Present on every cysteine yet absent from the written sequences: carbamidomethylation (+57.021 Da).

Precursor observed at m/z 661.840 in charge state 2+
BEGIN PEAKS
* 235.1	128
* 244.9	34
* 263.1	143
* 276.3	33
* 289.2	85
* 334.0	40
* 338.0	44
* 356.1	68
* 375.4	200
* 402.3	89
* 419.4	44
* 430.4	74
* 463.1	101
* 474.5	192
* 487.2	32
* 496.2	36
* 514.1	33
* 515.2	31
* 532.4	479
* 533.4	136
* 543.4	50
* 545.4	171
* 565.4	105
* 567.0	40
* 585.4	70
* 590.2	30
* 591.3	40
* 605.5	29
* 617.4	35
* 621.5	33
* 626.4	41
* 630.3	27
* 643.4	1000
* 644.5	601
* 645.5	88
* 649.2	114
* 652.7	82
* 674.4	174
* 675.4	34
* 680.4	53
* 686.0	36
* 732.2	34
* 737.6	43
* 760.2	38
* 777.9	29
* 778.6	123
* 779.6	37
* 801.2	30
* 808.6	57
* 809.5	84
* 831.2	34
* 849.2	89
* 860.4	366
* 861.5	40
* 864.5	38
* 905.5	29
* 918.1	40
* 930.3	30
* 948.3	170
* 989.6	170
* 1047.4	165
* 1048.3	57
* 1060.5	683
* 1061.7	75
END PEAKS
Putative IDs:
1) YVAEWEAVVTR	0.99
Share of listed intensity explained: 44%; Bond coverage: 8 of 10; Precursor neutral mass: 1321.665 Da
Ions assigned: [(235.1, "a2"), (263.1, "b2"), (276.3, "y2"), (375.4, "y3"), (463.1, "b4"), (474.5, "y4"), (545.4, "y5"), (649.2, "b5"), (652.7, "prec-H2O++"), (674.4, "y6"), (675.4, "y6 isotope"), (760.2, "b6-H2O"), (849.2, "b7"), (860.4, "y7"), (861.5, "y7 isotope"), (930.3, "b8-H2O"), (948.3, "b8"), (989.6, "y8"), (1047.4, "b9"), (1048.3, "b9 isotope"), (1060.5, "y9"), (1061.7, "y9 isotope")]

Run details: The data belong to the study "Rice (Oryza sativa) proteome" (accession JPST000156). The sample material stems from Oryza sativa. Conditions of this sample: material: undifferentiated cultured cells; extract: tryptic digest. Proteins were proteolysed with trypsin. Recorded on LTQ Orbitrap. The fragment scans are low resolution (about ±0.5 m/z).